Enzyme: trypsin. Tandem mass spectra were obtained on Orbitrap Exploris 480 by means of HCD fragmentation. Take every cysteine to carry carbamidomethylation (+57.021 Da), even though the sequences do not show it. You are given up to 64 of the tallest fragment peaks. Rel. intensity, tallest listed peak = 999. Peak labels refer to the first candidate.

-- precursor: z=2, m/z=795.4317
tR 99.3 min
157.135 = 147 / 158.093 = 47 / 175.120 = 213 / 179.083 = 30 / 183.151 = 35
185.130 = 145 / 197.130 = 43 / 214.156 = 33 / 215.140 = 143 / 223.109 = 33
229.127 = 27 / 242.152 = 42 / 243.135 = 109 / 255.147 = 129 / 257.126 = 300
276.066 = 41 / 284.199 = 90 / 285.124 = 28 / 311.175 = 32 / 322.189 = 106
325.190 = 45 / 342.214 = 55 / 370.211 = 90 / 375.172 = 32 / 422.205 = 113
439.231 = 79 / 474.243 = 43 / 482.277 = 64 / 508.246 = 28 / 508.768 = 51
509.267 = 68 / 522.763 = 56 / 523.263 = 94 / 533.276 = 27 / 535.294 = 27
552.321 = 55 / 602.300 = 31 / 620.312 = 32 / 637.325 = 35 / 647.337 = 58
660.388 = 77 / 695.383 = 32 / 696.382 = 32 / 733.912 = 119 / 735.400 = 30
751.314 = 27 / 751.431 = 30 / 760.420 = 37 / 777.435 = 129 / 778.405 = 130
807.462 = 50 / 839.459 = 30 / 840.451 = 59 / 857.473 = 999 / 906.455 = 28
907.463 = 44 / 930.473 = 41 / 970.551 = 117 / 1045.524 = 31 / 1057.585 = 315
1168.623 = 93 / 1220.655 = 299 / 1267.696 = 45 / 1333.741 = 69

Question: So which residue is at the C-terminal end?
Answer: Arginine, R.

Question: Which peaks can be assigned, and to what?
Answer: 857.473: y8+, 1057.585: b11+, 257.126: b3+, 1220.655: y11+, 175.120: y1+, 970.551: y9+, 370.211: b4+, 1333.741: y12+, 840.451: y8-NH3+, 647.337: y6+, 342.214: a4+, 158.093: y1-NH3+, 325.190: internal PIGG, 242.152: internal QI, 760.420: y7+, 214.156: internal QI-CO, 620.312: b6+, 602.300: b6-H2O+, 533.276: b5+

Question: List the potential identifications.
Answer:
* GAQIYSIPIGGMVQR [very high, 99%]

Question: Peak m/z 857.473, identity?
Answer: The identity of the m/z 857.473 peak is y8+: the last 8 residues (PIGGMVQR), charge 1+.